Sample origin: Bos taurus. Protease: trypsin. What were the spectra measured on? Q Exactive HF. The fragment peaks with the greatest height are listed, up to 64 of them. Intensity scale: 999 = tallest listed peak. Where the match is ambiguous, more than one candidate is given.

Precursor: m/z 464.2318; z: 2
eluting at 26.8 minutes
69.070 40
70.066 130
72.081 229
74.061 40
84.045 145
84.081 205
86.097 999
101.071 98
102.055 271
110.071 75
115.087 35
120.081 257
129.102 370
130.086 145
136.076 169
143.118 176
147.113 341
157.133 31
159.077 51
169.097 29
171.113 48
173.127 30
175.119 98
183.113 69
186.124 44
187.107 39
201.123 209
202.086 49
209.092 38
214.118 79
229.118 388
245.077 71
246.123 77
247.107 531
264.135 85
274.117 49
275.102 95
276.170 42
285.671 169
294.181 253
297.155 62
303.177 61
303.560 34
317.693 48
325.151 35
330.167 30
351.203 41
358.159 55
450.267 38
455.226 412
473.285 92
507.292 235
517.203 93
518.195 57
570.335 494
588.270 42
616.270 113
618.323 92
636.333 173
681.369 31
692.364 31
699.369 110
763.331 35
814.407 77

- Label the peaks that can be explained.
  [(147.113, "y1 +K"), (294.181, "y2 +F"), (450.267, "y4 +GV"), (507.292, "y5 +G"), (636.333, "y6 +E"), (129.102, "y1-H2O"), (130.086, "y1-NH3"), (276.170, "y2-H2O"), (618.323, "y6-H2O"), (274.117, "b2-H2O"), (275.102, "b2-NH3"), (517.203, "b5-H2O"), (616.270, "b6-H2O"), (101.071, "a1"), (264.135, "a2"), (455.226, "parent-H2O^2"), (214.118, "internal GGV"), (72.081, "imm V"), (84.045, "imm E-H2O"), (84.081, "imm K-NH3"), (102.055, "imm E"), (120.081, "imm F"), (136.076, "imm Y")]

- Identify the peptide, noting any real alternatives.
  QYEGGVFK 99%
Looks chimeric with: IDEPGLQR [z=2] - y1 175.119, b2 229.118, y2 303.177, b3 358.159, y4 473.285, y5 570.335, y7 814.407